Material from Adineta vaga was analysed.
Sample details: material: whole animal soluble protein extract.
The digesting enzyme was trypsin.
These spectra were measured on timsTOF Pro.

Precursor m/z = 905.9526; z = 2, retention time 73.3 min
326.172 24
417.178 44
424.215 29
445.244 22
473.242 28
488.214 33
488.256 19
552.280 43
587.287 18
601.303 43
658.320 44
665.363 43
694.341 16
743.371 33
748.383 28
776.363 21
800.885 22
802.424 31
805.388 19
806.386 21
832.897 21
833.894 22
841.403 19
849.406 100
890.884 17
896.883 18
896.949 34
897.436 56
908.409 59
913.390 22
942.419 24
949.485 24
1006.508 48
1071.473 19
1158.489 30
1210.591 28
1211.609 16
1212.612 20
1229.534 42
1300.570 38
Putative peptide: no reliable match
Measured neutral mass: 1809.891 Da